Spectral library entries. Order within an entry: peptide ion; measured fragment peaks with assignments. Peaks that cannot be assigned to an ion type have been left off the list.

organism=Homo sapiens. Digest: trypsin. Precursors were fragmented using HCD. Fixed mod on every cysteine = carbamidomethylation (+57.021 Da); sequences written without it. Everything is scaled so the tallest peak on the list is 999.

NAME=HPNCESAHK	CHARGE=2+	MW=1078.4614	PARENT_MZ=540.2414
         m/e    abundance          Ion
     110.072          999        Imm-H
     129.103          244       y1-H2O
     130.087           92       y1-NH3
     147.113          128           y1
     212.104           49       int PN
     235.120          246           b2
     266.162           69       y2-H2O
     284.173           88           y2
     331.152           86       b3-H2O
     442.241           42           y4
     458.183           36     b8-H2O²⁺
     462.708           45     y8-H2O²⁺
     467.189           61         b8²⁺
     471.711          239         y8²⁺
     531.236          343      p-H2O²⁺
     731.317           55           y6
     768.314           44           a7
     778.297          105       b7-H2O
     796.306          116           b7
     828.328           51       y7-NH3
     845.358          109           y7
     915.352           36       b8-H2O
     924.405           32       y8-H2O
     933.368           32           b8
     942.414          207           y8
Confidence: 99%

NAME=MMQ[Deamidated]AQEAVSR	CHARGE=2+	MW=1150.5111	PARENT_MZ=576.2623
         m/e    abundance          Ion
     175.119           77           y1
     200.103           18       int AQ
     201.087           13 int Q[Deamidated]A
     233.096           20 int MQ[Deamidated]-CO
     235.094          782           a2
     261.089          114 int MQ[Deamidated]
     262.151          409           y2
     263.088          558           b2
     329.146           23 int Q[Deamidated]AQ
     332.127          105 int MQ[Deamidated]A
     361.220          221           y3
     374.121           16       b3-H2O
     392.131          189           b3
     432.258          384           y4
     460.188           17 int MQ[Deamidated]AQ
     561.301          341           y5
     591.223           17           b5
     672.337           55       y6-NH3
     689.359          542           y6
     743.367           21       y7-NH3
     760.396          782           y7
     871.430          143       y8-H2O
     889.441          999           y8
    1020.484          154           y9
Confidence: 99%

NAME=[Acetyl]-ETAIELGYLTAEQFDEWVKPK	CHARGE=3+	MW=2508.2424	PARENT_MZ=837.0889
         m/e    abundance          Ion
     136.076          999        Imm-Y
     144.066          351           a1
     147.113          153           y1
     157.133          228    int AI-CO
     159.092          198        Imm-W
     173.092          147       int TA
     185.128          252       int AI
     187.144           84    int LT-CO
     193.097          215    int GY-CO
     197.128          124   int LT-H2O
     215.139          258       int LT
     221.092          167       int GY
     225.123          147   int IE-H2O
     226.155          126       y2-H2O
     228.170           81       int VK
     243.134          274       int IE
     244.165          848           y2
     245.113          268           a2
     255.098          699       b2-H2O
     273.108          359           b2
     300.155          173      int ELG
     302.134           79      int TAE
     314.171           79      int AIE
     326.135          736       b3-H2O
     329.145           98      int AEQ
     334.175          227      int LGY
     344.145          750           b3
     372.260          461           y3
     431.157          148      int DEW
     435.225          194     int GYLT
     439.219          109       b4-H2O
     457.229          138           b4
     463.217          114     int ELGY
     568.260          111       b5-H2O
     586.273          115           b5
     657.405           86           y5
     786.448           93           y6
     901.480           96           y7
    1048.549          144           y8
    1049.550          154         y8+i
    1176.607          113           y9
    1305.647          133          y10
    1376.690          137          y11
    1477.731          206          y12
    1478.731          297        y12+i
    1479.737          305       y12+2i
Confidence: 99%